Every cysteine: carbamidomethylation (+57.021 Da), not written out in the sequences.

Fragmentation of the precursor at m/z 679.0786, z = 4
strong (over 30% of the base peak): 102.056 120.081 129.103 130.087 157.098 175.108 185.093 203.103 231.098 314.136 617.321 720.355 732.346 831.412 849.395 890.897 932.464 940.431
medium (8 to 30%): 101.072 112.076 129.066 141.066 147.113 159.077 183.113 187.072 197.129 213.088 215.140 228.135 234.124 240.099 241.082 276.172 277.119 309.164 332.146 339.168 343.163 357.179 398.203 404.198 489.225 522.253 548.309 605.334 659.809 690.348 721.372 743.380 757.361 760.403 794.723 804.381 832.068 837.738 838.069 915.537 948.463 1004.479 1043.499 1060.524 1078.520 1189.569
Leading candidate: TTEINFKVGEEFEEQTVDGRPCK [0.99]
Mods: only the fixed ones; Molecular formula: C116H181N31O42S; Calculated monoisotopic mass: 2712.2701 Da; Backbone bonds with an ion: 14 of 22; Protein match: Cellular retinoic acid-binding protein 2 (CRABP2, P29373); Location: 61-83; Order not fixed by the main ion series: I4-F6, G9-F12, G19-R20, P21-C22
Peak assignments:
101.072	Imm-Q
102.056	Imm-E
120.081	Imm-F
129.103	y1-18
130.087	y1-17
147.113	y1
157.098	int VG
159.077	int GE-28
175.108	a2
185.093	b2-18
187.072	int GE
203.103	b2
213.088	int TE-18
228.135	int IN
231.098	int TE
276.172	int FK
277.119	int EF
309.164	y5^2
314.136	b3-18
332.146	b3
339.168	int EIN-18
357.179	int EIN
404.198	y3
522.253	y9-17^2
617.321	y5
659.809	y11^2
732.346	y6
794.723	y20^3
831.412	y7
837.738	y21^3
838.069	y21^3 13C
890.897	y15^2
932.464	y8
940.431	y16^2
1004.479	y17^2
1043.499	y9-17
1060.524	y9
1189.569	y10

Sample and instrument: Taxon: Homo sapiens. The sample: material: cell line; strain: OVCA433. Proteins were digested with trypsin. The experiment used HCD for fragmentation.